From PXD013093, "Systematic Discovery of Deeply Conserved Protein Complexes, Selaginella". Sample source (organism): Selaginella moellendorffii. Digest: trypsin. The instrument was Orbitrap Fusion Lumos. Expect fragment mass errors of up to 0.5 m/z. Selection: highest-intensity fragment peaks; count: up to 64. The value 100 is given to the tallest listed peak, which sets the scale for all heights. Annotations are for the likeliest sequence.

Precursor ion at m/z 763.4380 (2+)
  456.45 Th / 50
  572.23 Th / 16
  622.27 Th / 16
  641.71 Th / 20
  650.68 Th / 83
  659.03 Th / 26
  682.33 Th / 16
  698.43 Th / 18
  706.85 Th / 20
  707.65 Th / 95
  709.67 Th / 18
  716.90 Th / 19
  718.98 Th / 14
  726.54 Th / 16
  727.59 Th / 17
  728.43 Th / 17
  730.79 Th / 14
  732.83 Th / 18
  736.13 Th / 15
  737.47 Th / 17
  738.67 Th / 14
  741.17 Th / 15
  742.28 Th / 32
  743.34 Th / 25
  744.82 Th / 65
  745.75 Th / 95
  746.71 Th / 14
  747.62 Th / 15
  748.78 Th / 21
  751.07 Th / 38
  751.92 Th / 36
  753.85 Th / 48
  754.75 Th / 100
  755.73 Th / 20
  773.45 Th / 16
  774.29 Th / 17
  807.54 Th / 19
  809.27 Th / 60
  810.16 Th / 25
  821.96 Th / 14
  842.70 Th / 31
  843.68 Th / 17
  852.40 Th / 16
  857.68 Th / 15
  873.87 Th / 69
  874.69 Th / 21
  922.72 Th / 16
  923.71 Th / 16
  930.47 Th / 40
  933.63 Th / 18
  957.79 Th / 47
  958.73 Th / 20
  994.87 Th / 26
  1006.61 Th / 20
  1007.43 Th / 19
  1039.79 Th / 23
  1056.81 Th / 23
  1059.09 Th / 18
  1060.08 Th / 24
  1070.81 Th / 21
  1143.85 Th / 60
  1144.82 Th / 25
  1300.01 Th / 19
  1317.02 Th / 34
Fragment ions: precursor-H2O++ (754.75), y13++ (650.68), y11 (1143.85), y4 (456.45), y9 (957.79), y8 (842.70), y11 13C (1144.82), y10-NH3 (1039.79), y10 (1056.81), b11 (1070.81), y9 13C (958.73), y6 or y13-H2O++ (641.71), y13 (1300.01), y8 13C (843.68), y12++ (622.27), a9 (857.68)
Best candidate: IIGVSVDSNGKPALR
Confidence: 99%
Elemental formula: C66H116N20O21; Monoisotopic mass: 1524.8624 Da; Precursor error: -0.6 ppm; Observed mass: 1524.861 Da